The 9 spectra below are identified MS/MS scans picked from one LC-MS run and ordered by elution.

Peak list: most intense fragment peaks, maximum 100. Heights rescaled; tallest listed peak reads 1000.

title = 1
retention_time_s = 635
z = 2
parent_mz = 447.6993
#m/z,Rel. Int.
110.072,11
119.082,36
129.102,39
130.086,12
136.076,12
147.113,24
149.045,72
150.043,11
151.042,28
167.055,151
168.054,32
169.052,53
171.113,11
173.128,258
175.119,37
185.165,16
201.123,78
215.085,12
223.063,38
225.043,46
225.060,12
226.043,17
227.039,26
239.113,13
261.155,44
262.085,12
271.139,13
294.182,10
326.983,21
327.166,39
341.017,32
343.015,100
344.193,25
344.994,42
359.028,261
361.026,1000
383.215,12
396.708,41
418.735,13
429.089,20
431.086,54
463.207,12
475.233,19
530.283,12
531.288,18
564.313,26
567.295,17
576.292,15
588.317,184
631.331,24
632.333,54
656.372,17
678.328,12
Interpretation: TGC[Carbamidomethyl]LQC[Carbamidomethyl]R (0.90)
What each peak is: 175.119 (y1), 463.207 (y3), 576.292 (y4)

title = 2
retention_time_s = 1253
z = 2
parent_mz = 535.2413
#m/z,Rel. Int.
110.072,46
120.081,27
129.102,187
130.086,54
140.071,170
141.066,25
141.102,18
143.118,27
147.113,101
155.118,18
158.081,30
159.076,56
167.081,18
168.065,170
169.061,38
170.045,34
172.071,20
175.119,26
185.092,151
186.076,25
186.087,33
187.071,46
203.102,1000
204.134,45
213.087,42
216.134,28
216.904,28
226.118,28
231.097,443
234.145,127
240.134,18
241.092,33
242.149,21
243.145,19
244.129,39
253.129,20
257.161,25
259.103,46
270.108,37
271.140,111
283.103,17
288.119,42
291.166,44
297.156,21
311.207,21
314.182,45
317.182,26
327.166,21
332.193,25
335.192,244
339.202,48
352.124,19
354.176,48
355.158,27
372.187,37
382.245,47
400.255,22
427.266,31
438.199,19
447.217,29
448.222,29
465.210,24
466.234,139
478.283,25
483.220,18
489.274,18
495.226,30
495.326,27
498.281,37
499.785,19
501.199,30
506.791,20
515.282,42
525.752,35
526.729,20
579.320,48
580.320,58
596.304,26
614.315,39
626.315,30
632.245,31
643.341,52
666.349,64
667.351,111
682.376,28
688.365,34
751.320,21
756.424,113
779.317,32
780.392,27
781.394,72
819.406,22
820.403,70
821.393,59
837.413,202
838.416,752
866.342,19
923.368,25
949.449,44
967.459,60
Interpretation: NRDDMFSGK (0.90)
What each peak is: 120.081 (imm. F), 129.102 (y1-H2O), 130.086 (y1-NH3), 147.113 (y1), 204.134 (y2), 291.166 (y3), 526.729 (precursor-NH3 2+), 632.245 (b5), 751.320 (a6), 779.317 (b6), 866.342 (b7), 923.368 (b8)
Probably mixed in: TEGNSLMTSK (2+), giving 231.097 (b2), 234.145 (y2), 288.119 (b3), 335.192 (y3), 466.234 (y4), 579.320 (y5), 666.349 (y6), 780.392 (y7), 837.413 (y8)

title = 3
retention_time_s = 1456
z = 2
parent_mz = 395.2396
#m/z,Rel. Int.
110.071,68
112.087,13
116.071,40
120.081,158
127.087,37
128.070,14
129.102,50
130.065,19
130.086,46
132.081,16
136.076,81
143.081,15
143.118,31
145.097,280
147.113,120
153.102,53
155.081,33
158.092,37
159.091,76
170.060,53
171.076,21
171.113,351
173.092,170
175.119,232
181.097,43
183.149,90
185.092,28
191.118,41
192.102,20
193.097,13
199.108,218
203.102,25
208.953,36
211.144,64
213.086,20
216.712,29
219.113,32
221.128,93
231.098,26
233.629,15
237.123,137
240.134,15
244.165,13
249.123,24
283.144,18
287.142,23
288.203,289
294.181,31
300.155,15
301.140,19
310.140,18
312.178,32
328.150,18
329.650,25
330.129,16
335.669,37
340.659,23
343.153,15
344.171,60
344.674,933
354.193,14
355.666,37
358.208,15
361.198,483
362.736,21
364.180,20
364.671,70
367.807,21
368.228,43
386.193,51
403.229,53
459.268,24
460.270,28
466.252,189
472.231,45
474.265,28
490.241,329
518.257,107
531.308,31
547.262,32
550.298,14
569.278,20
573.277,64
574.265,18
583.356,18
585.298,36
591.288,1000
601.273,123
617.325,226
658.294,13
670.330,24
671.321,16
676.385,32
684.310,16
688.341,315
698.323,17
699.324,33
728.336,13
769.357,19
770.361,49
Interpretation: IPIPGHR (0.90)
What each peak is: 110.071 (imm. H), 112.087 (imm. R-NH3), 158.092 (y1-NH3), 175.119 (y1), 183.149 (a2), 211.144 (b2), 233.629 (y4 2+), 312.178 (y2), 466.252 (y4), 676.385 (y6)

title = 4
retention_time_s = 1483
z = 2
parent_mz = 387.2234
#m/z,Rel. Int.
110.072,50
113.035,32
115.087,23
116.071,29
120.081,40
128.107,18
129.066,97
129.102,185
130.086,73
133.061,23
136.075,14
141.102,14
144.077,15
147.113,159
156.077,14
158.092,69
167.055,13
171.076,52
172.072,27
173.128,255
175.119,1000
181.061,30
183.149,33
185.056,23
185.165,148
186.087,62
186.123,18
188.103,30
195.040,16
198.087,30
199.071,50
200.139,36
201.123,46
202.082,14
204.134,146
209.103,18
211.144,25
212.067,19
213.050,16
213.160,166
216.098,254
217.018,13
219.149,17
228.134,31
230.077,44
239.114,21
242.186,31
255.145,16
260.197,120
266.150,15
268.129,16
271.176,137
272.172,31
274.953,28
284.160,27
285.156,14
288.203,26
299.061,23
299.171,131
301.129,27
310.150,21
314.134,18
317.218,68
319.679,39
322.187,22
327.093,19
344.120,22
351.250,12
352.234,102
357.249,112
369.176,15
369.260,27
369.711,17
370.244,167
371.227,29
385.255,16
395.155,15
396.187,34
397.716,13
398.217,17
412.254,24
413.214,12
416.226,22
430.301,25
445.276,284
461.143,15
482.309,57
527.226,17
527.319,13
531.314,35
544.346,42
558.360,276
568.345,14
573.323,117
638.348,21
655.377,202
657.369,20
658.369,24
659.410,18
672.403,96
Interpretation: TVTDPIK (0.98)
What each peak is: 129.102 (y1-H2O), 130.086 (y1-NH3), 147.113 (y1), 173.128 (a2), 201.123 (b2), 242.186 (y2-H2O), 260.197 (y2), 284.160 (b3-H2O), 357.249 (y3), 573.323 (y5)

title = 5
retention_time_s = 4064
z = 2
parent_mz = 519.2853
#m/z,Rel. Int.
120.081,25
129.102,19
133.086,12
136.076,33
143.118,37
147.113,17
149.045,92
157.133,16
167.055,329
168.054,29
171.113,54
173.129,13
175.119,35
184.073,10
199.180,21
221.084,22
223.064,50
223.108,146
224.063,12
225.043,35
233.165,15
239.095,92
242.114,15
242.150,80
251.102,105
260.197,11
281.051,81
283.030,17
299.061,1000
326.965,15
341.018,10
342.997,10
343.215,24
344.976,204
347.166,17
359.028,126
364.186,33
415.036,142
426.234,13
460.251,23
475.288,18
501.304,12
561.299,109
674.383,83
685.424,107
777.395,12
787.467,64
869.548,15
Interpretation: SYLITIGDR (0.99)
What each peak is: 136.076 (imm. Y), 175.119 (y1), 223.108 (a2), 251.102 (b2), 347.166 (y3), 364.186 (b3), 460.251 (y4), 561.299 (y5), 674.383 (y6), 787.467 (y7)

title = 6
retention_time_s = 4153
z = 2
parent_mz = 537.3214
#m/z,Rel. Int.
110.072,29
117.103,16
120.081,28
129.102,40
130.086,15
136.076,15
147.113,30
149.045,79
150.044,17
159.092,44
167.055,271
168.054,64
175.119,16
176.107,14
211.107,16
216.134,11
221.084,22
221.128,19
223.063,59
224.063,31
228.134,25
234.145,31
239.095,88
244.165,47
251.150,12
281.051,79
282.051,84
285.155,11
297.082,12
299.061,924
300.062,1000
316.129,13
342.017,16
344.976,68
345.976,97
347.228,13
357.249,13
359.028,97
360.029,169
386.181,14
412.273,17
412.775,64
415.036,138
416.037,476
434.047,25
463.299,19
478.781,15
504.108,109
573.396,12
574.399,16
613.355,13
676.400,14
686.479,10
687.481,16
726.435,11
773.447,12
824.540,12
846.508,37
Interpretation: VQGLGYVLPK (0.90)
What each peak is: 129.102 (y1-H2O), 130.086 (y1-NH3), 136.076 (imm. Y), 147.113 (y1), 211.107 (b2-NH3), 228.134 (b2), 244.165 (y2), 285.155 (b3), 357.249 (y3), 676.400 (y6), 846.508 (y8)

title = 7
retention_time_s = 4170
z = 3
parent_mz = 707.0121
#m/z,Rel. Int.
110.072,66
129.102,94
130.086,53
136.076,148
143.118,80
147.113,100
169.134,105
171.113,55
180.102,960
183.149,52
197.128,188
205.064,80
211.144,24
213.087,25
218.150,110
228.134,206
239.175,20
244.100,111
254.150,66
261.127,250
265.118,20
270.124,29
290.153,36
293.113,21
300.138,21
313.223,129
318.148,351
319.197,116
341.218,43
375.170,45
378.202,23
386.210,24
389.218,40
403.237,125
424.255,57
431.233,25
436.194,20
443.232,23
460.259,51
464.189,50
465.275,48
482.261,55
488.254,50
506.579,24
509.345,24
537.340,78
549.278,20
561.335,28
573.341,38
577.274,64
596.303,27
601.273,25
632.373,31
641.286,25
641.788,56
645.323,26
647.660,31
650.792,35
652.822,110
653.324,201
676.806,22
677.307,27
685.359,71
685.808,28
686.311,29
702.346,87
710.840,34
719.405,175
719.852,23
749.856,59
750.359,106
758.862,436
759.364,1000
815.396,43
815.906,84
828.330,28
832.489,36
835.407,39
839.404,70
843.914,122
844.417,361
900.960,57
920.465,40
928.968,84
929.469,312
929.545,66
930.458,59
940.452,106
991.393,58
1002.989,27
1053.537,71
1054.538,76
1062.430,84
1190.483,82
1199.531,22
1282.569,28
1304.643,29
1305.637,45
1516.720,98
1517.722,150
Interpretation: [Gln->pyro-Glu]-QWYETHYAQPLSAK[GG]TAK (0.90)
What each peak is: 110.072 (imm. H), 129.102 (y1-H2O), 130.086 (y1-NH3), 136.076 (imm. Y), 147.113 (y1), 218.150 (y2), 270.124 (a2), 319.197 (y3), 465.275 (y8 2+), 561.335 (y4), 632.373 (y5), 719.405 (y6), 828.330 (b6), 832.489 (y7), 929.545 (y8), 991.393 (b7), 1062.430 (b8), 1190.483 (b9)
Probably mixed in: LM[Oxidation]GLGLPDGGHLTHGYYTAK (3+), giving 261.127 (b2), 318.148 (b3), 431.233 (b4), 482.261 (y4), 488.254 (b5), 645.323 (y5), 702.346 (y6), 839.404 (y7), 940.452 (y8), 1053.537 (y9), 1304.643 (y12), 1516.720 (y14)

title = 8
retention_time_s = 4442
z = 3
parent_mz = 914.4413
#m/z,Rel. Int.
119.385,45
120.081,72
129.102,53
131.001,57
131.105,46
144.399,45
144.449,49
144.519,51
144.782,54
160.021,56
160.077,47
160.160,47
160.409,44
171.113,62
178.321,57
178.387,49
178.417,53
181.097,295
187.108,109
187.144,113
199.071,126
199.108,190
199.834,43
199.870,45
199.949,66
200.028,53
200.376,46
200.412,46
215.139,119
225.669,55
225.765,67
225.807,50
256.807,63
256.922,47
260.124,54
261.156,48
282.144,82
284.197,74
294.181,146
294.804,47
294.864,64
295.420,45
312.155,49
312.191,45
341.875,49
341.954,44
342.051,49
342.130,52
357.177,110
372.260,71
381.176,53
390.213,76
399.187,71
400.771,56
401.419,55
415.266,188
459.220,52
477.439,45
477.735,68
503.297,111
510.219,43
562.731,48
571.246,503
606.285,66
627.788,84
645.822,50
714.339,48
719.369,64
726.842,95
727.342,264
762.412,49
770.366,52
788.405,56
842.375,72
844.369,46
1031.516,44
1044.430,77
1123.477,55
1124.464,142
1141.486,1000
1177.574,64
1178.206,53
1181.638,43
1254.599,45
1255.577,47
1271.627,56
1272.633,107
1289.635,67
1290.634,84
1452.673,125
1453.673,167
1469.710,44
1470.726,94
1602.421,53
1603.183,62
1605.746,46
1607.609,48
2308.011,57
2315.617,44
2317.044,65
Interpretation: [Gln->pyro-Glu]-QTVSEK[GG]FISATPTIPSDDNNTHNK (0.90)
What each peak is: 120.081 (imm. F), 129.102 (y1-H2O), 260.124 (internal-SAT), 261.156 (y2), 294.181 (internal-PTI-H2O), 312.155 (b3), 312.191 (internal-PTI), 357.177 (internal-SATP), 381.176 (b4-H2O), 399.187 (b4), 459.220 (b7 2+), 503.297 (internal-K[GG]FI), 510.219 (b5-H2O), 562.731 (y10-NH3 2+), 571.246 (y10 2+), 606.285 (internal-SEK[GG]F), 627.788 (y11 2+), 726.842 (y13 2+), 727.342 (y6), 770.366 (b6), 842.375 (y7), 1044.430 (y9), 1123.477 (y10-H2O), 1124.464 (y10-NH3), 1141.486 (y10), 1271.627 (b11-H2O), 1289.635 (b11), 1290.634 (b11 M+1), 1452.673 (y13), 1453.673 (y13 M+1)

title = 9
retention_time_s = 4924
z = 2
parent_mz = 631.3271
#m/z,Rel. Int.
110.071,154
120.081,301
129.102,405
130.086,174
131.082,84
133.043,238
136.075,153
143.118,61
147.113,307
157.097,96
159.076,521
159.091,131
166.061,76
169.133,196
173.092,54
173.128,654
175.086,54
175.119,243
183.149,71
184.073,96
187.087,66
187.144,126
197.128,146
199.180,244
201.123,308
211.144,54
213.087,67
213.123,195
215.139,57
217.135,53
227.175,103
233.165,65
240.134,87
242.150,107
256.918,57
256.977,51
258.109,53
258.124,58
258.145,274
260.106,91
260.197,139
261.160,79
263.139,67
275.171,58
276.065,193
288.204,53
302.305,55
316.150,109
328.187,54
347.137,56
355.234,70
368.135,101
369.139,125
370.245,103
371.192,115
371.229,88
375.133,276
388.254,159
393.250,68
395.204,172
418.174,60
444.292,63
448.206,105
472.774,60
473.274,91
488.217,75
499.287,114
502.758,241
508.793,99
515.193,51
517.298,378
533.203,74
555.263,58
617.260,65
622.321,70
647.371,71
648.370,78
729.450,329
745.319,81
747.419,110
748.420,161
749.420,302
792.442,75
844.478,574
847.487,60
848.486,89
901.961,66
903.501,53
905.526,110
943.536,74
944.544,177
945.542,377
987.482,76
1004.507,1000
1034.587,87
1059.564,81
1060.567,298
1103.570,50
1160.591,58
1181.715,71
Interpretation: TGVC[Carbamidomethyl]DVIEQLK (0.99)
What each peak is: 129.102 (y1-H2O), 130.086 (y1-NH3), 131.082 (a2), 133.043 (imm. C(cam)), 147.113 (y1), 159.076 (b2), 240.134 (b3-H2O), 258.145 (b3), 260.197 (y2), 328.187 (internal-DVI), 370.245 (y3-H2O), 371.192 (internal-IEQ), 371.229 (y3-NH3), 375.133 (internal-VC[Carbamidomethyl]D), 388.254 (y3), 418.174 (b4), 488.217 (internal-C[Carbamidomethyl]DVI), 499.287 (y4-H2O), 502.758 (y8 2+), 515.193 (b5-H2O), 517.298 (y4), 533.203 (b5), 622.321 (precursor-H2O 2+), 729.450 (y6), 844.478 (y7), 987.482 (y8-NH3), 1004.507 (y8), 1103.570 (y9), 1160.591 (y10)
Probably mixed in: TVDPVTAMGVLR (2+), giving 175.119 (y1), 201.123 (b2), 288.204 (y2), 316.150 (b3), 444.292 (y4), 747.419 (y7), 943.536 (y9)

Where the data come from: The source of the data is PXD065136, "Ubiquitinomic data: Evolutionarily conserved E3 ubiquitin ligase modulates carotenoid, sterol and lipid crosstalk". The origin of the sample is Phaffia rhodozyma. The study asks how the E3 ubiquitin ligase PTR1 regulates carotenoid, sterol and lipid metabolism in the astaxanthin-producing yeast Xanthophyllomyces dendrorhous. Ubiquitinated peptides from wild-type strain CBS 6938 cells were compared with those from a PTR1-disrupted mutant. The sample: strain: CBS 6938; material: cells; time: 12 h culture; extract: K-ε-GG ubiquitin remnant peptide enrichment. Proteins were cut into peptides with trypsin. Peptides were fragmented with HCD and the spectra were recorded on Q Exactive HF-X.